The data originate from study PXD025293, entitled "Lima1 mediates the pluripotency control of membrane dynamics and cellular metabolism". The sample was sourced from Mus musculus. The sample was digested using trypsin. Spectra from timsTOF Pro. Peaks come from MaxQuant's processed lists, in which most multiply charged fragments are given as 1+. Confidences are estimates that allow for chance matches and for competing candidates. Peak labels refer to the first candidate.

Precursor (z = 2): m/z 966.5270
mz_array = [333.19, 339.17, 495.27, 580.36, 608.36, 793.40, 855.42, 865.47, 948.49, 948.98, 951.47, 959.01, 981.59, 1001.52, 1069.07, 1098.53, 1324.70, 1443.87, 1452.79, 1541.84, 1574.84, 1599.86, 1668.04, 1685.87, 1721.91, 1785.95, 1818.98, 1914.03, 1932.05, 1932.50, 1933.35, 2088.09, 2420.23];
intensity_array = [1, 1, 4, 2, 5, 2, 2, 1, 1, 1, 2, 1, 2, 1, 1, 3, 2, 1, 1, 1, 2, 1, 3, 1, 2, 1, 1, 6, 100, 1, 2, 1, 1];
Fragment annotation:
y2: 333.19
b4: 495.27
a5: 580.36
b5: 608.36
y6: 793.40
y8: 951.47
b8: 981.59
y9: 1098.53
y11: 1324.70
b13: 1452.79
y13: 1574.84
b14: 1599.86
y14: 1721.91
b15: 1785.95
y15: 1818.98
precursor: 1932.05
Peptide call: LPFHLILFGTAQNFWK
P(correct): 0.99
Modified residues: none
Chemical formula: C97H138N22O20
Share of listed intensity explained: 82%
Cleavages seen: 11 of 15
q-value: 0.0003
Precursor neutral mass: 1931.039 Da